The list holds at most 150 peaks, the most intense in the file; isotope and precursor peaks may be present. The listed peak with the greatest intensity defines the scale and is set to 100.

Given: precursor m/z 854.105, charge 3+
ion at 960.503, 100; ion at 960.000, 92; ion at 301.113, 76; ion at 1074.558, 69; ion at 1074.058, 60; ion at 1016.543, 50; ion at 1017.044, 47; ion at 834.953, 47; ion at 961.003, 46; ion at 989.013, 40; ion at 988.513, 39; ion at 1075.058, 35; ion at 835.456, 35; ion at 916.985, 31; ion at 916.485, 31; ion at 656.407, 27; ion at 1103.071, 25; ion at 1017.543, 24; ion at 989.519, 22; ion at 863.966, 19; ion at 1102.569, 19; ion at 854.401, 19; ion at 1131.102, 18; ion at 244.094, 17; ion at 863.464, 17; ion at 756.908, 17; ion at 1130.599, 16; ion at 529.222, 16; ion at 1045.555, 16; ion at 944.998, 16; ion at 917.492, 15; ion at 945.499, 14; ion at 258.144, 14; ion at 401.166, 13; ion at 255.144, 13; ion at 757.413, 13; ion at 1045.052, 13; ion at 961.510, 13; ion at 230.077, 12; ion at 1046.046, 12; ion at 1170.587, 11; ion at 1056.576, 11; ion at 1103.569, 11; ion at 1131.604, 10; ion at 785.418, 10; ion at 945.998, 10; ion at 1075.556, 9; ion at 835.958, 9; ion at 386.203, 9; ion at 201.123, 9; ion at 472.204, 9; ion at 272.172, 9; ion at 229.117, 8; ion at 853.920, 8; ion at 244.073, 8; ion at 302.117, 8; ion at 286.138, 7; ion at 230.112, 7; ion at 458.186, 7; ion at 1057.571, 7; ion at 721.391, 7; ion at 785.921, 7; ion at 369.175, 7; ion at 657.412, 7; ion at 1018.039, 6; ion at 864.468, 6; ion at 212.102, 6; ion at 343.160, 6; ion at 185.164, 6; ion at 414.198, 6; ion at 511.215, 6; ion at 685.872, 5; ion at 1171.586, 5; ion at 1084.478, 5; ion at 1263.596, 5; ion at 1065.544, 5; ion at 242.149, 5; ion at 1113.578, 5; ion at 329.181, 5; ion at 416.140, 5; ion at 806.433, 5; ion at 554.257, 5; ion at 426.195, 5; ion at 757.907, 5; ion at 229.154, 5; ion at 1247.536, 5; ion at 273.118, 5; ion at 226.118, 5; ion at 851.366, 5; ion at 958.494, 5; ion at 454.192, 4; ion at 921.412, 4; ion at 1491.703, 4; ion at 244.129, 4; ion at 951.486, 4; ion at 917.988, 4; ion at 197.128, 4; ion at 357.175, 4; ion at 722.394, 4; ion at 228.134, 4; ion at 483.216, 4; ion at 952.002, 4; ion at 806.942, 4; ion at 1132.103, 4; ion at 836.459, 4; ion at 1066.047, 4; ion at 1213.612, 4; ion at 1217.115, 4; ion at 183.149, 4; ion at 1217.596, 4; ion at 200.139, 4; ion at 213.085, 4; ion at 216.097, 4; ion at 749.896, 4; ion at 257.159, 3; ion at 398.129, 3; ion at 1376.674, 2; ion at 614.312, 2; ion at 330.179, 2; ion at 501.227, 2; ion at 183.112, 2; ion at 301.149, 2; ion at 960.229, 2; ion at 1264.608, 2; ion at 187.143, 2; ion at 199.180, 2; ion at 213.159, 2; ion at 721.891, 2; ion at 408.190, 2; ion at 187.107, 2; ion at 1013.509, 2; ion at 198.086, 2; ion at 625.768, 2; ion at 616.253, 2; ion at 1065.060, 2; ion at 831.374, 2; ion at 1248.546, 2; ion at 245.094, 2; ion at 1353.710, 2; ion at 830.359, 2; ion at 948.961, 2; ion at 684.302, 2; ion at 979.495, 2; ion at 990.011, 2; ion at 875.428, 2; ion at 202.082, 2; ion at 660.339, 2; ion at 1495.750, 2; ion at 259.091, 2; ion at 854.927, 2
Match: AGD[+57.0215]LDISYGVAASARPTSDLASLPR (40%); [+57.0215]-AGDLDISYGVAASARPTSDLASLPR (30%)
Same sequence; the site is what is uncertain.
Neutral mass: 2559.293 Da
Interpreted peaks for the leading candidate:
183.112 int IS-H2O
201.123 int IS
202.082 int GD[+57.0215]-CO
212.102 int AAS-H2O
228.134 y4-NH3++
229.117 int LD
230.077 int GD[+57.0215]
230.112 int AAS
242.149 int VAA
255.144 y2-NH3
258.144 int D[+57.0215]L-CO
272.172 y2
273.118 a3
286.138 int D[+57.0215]L
301.113 b3
301.149 int AASA
302.117 b3 isotope
329.181 int VAAS
343.160 int GD[+57.0215]L
386.203 a4
401.166 int D[+57.0215]LD
414.198 b4
458.186 int GD[+57.0215]LD
501.227 a5
511.215 b5-H2O
529.222 b5
656.407 y6
657.412 y6 isotope
685.872 y13++
721.391 y14++
721.891 y14++ isotope
756.908 y15++
757.413 y15++ isotope
834.953 y17++
835.456 y17++ isotope
835.958 y17++ 2nd isotope
836.459 y17++ 3rd isotope
916.485 y18++
916.985 y18++ isotope
917.492 y18++ 2nd isotope
917.988 y18++ 3rd isotope
951.486 y19-NH3++
960.000 y19++
960.503 y19++ isotope
961.003 y19++ 2nd isotope
961.510 y19++ 3rd isotope
1016.543 y20++
1017.044 y20++ isotope
1017.543 y20++ 2nd isotope
1018.039 y20++ 3rd isotope
1056.576 y10
1057.571 y10 isotope
1065.060 y21-H2O++
1065.544 y21-NH3++
1066.047 y21-NH3++ isotope
1074.058 y21++
1074.558 y21++ isotope
1075.058 y21++ 2nd isotope
1075.556 y21++ 3rd isotope
1130.599 y22++
1131.102 y22++ isotope
1131.604 y22++ 2nd isotope
1132.103 y22++ 3rd isotope
1353.710 y13-NH3

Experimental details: This sample is of Phaeodactylum tricornutum origin. Sample conditions: material: cells. The protease here was trypsin. Instrument of acquisition: Q Exactive Plus.